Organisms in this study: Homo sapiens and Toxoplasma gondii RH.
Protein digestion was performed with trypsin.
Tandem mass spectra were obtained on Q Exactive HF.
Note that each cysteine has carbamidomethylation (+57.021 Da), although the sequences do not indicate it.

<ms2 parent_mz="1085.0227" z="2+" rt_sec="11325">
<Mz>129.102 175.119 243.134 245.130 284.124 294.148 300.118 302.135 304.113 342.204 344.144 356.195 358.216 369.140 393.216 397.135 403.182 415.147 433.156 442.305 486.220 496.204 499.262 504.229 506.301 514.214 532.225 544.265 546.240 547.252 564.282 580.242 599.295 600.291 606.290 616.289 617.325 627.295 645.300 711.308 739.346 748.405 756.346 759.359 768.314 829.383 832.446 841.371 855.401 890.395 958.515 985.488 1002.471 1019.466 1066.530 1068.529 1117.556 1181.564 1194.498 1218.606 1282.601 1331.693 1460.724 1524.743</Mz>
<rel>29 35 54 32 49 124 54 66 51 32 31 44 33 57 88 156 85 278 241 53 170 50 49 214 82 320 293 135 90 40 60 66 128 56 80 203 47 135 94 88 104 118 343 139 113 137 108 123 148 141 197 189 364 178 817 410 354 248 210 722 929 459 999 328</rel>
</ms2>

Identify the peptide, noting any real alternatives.
ETSDVIELTDGNFNQLVM(ox)K
Confidence: 0.99

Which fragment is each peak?
129.102  y1-18
284.124  internal-SDV-18
294.148  y2
300.118  b3-18
302.135  internal-SDV
304.113  internal-TSD
342.204  internal-VIE
356.195  internal-NQL
393.216  y3
403.182  internal-TSDV
415.147  b4-18
433.156  b4
442.305  y4-64
504.229  a5
506.301  y4
514.214  b5-18
532.225  b5
617.325  y5-17
627.295  b6-18
645.300  b6
748.405  y6
756.346  b7-18
1066.530  y9
1117.556  y10-64
1181.564  y10
1218.606  y11-64
1282.601  y11
1331.693  y12-64
1524.743  y13

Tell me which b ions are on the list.
b4, b5 and b6.